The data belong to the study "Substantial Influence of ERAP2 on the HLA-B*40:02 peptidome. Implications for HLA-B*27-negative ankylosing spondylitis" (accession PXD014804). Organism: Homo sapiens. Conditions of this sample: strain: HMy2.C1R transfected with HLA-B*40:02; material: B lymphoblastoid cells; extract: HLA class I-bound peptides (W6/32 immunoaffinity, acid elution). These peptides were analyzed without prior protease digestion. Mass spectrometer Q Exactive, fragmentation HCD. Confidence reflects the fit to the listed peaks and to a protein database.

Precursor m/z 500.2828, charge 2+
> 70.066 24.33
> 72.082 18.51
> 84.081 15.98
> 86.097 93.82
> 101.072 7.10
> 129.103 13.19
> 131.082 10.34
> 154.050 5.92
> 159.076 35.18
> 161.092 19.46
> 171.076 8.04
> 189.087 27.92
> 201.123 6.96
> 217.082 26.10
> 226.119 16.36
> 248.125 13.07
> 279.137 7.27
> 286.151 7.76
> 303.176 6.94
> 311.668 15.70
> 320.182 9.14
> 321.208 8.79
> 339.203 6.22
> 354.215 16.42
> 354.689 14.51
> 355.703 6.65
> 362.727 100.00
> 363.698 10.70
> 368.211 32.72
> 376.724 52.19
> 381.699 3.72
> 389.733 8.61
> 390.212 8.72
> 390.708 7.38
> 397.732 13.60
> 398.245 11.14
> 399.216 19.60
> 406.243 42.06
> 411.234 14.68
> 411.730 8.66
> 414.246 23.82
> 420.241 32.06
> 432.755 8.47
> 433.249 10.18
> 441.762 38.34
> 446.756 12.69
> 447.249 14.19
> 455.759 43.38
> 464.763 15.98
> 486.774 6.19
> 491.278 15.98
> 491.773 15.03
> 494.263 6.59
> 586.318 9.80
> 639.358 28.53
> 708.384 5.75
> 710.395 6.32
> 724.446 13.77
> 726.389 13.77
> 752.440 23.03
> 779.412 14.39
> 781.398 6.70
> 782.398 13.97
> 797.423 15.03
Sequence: REKPQISAA
Reliability: 99%
Formula: C42H74N14O14
Calculated mass: 998.5509 Da
Mass error: +0.2 ppm
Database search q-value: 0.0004
Source protein: Ubiquitin-associated protein 2 (UBAP2, Q5T6F2)
Stretches of unproven order: R1-E2, P4-Q5
Annotation: 70.066 immonium P, 84.081 immonium K-NH3, 86.097 immonium L/I, 101.072 immonium Q, 131.082 int SA-CO, 159.076 int SA, 161.092 y2, 201.123 int IS, 226.119 int PQ, 248.125 y3, 286.151 b2, 311.668 b5-NH3++, 320.182 b5++, 339.203 int PQI, 354.215 int KPQ, 368.211 b6-NH3++, 376.724 b6++, 411.234 b7-H2O++, 411.730 b7-NH3++, 414.246 b3, 420.241 b7++, 446.756 b8-H2O++, 447.249 b8-NH3++, 455.759 b8++, 491.278 precursor-H2O++, 491.773 precursor-NH3++, 586.318 y6, 639.358 b5, 724.446 a6, 752.440 b6